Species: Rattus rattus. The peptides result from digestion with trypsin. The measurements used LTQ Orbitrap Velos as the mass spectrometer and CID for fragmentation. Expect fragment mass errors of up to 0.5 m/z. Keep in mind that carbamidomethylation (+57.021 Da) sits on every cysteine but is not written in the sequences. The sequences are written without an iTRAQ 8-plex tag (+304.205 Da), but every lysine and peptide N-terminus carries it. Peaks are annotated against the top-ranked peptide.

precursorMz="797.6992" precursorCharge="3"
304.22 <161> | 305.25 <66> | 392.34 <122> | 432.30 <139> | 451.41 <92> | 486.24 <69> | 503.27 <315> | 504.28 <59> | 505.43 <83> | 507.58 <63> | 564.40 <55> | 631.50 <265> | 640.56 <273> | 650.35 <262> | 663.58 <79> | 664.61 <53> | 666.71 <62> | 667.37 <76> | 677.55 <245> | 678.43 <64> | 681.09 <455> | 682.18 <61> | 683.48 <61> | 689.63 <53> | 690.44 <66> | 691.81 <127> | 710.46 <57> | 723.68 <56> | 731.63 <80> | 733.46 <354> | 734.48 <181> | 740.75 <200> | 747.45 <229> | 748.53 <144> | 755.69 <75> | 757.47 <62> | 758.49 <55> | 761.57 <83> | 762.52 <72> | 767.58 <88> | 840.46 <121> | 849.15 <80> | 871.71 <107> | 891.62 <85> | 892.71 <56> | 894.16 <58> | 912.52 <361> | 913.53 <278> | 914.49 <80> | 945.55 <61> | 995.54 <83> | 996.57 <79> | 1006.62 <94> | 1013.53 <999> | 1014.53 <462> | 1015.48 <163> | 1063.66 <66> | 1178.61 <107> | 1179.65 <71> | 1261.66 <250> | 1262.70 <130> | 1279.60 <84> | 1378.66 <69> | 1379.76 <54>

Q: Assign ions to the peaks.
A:
304.22: y(2) +ER
432.30: y(3) +Q
503.27: y(4) +A
650.35: y(5) +M(+15.99)
912.52: y(7) +DF
1013.53: y(8) +T
392.34: b(1) +S
505.43: b(2) +L
677.55: b(4) +GD
891.62: b(6) +VD
1006.62: b(7) +D
1063.66: b(8) +G
1178.61: b(9) +D
1279.60: b(10) +T
640.56: b(10)²⁺
1378.66: b(11) +V
740.75: b(12)²⁺ +T
871.71: b(14)²⁺ +DF
486.24: y(4)-NH3
995.54: y(8)-H2O
1261.66: b(10)-H2O
631.50: b(10)-H2O²⁺
681.09: b(11)-H2O²⁺
731.63: b(12)-H2O²⁺
504.28: y(4) 13C
678.43: b(4) 13C
892.71: b(6) 13C
1014.53: y(8) 13C
1179.65: b(9) 13C
1262.70: b(10)-H2O 13C
1379.76: b(11) 13C

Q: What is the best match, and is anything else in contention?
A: SLGDVDDGDTVTDFM(+15.99)AQER 0.99

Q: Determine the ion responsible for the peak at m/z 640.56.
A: The peak at m/z 640.56 is the ion b(10)²⁺, which here means the first 10 residues (SLGDVDDGDT), charge 2+.

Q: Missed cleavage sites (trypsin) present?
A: No.

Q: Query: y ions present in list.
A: y2, y3, y4, y5, y7 and y8.

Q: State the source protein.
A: Ribosome-releasing factor 2, mitochondrial (Gfm2, Q5BJP6, Rattus norvegicus), residues 99 to 117.